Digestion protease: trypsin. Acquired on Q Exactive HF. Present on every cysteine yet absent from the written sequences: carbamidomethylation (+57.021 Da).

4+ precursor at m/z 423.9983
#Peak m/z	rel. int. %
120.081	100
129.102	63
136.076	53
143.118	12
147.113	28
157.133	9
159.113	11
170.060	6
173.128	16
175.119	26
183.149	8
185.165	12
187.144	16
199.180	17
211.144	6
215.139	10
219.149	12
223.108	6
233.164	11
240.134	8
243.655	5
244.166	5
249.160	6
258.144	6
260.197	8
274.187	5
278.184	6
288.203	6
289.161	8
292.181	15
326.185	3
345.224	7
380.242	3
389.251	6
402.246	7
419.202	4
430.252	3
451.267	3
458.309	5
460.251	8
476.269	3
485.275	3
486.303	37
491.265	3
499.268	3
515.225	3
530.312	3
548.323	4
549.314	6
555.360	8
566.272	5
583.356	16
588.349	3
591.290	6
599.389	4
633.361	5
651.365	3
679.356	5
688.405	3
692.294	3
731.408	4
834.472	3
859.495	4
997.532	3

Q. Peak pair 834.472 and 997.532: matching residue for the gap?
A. A difference of 163.060 is observed; it matches tyrosine (Y), residue mass 163.063.

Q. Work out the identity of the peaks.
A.
imm(F): 120.081
b2^2+: 129.102
imm(Y): 136.076
y1: 175.119
internal LP-28: 183.149
internal TL-28: 187.144
internal LP: 211.144
internal TL: 215.139
y4^2+: 243.655
y5^2+: 292.181
y3: 389.251
y7^2+: 430.252
y4: 486.303
b8^2+: 499.268
y9^2+: 530.312
y5: 583.356
b7: 834.472
y7: 859.495
b8: 997.532

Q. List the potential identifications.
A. KKFETLSYLPPLTR
Probability correct: 99%

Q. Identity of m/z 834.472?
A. You are looking at b7 at m/z 834.472, which corresponds to the first 7 residues (KKFETLS), charge 1+.

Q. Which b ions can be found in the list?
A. b2, b7 and b8.

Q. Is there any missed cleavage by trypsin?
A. 2 missed, following K1 and K2.